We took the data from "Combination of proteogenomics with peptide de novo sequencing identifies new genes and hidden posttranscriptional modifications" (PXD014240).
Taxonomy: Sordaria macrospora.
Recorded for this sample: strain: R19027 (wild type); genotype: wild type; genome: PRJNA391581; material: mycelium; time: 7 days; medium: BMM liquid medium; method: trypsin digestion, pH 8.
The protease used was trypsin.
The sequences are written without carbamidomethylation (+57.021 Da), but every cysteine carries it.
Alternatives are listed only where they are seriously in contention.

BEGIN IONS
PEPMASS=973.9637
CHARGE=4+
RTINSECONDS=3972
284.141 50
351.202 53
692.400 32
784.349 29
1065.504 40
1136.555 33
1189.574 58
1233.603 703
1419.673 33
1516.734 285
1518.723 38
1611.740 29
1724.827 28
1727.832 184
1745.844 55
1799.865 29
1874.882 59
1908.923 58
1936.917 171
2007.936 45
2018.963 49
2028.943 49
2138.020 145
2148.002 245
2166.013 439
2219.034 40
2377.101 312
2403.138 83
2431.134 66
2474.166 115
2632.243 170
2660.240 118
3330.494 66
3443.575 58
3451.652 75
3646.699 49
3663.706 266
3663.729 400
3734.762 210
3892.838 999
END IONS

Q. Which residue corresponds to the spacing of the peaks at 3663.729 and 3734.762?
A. A gap of 71.033 fits alanine (A), residue mass 71.037.

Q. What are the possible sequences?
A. SAAPDIKESFEIGREDEPGHPNPWPAEEDELVGFK
How sure: very high

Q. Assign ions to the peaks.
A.
m/z 284.141: internal PW
m/z 351.202: y3
m/z 692.400: y6
m/z 1065.504: y9
m/z 1136.555: y10
m/z 1189.574: y31+++
m/z 1233.603: y11
m/z 1419.673: y12
m/z 1516.734: y13
m/z 1727.832: y15
m/z 1745.844: b16
m/z 1874.882: b17
m/z 2018.963: y18
m/z 2028.943: b19
m/z 2138.020: a20
m/z 2148.002: y19
m/z 2166.013: b20
m/z 2377.101: b22
m/z 2474.166: b23
m/z 2632.243: a24
m/z 2660.240: b24
m/z 3330.494: b30
m/z 3443.575: b31
m/z 3451.652: y30
m/z 3646.699: y32-NH3
m/z 3663.729: y32
m/z 3734.762: y33
m/z 3892.838: p

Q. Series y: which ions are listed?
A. y3, y6, y9, y10, y11, y12, y13, y15, y18, y19, y30, y31, y32 and y33.

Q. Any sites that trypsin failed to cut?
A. Uncut after K7 and R14; total 2.